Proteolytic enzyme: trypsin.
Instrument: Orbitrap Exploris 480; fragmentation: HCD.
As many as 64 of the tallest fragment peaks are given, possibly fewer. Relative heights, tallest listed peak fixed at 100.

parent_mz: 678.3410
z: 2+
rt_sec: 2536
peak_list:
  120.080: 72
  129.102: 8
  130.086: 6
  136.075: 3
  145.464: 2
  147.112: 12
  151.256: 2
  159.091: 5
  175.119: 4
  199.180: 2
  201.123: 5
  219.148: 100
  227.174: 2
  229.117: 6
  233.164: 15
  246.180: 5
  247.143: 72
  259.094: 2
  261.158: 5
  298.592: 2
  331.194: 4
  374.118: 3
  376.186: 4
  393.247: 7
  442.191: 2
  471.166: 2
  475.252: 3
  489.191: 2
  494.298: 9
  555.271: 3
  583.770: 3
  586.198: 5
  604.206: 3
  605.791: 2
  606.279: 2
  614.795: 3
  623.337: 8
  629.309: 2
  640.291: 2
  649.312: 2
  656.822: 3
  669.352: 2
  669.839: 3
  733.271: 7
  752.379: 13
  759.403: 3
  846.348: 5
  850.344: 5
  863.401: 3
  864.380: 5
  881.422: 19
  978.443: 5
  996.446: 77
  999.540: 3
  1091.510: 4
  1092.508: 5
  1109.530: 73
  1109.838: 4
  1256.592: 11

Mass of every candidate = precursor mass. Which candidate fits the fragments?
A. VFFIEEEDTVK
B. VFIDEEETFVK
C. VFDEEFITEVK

Answer B: VFIDEEETFVK.

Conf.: high, 99%
What each peak is: a2 219.15 | y8 996.45 | y9 1109.53 | imm(F) 120.08 | b2 247.14 | y7 881.42 | int. FI-CO 233.16 | y6 752.38 | y1 147.11 | y10 1256.59 | y4 494.30 | y5 623.34 | y1-H2O 129.10 | y3 393.25 | int. ID 229.12 | y1-NH3 130.09 | y8-H2O 978.44 | y2 246.18 | int. ID-CO 201.12 | int. FI 261.16 | y9-NH3 1092.51 | int. FID 376.19 | y9-H2O 1091.51 | y9++ 555.27 | int. DEE 374.12 | b4 475.25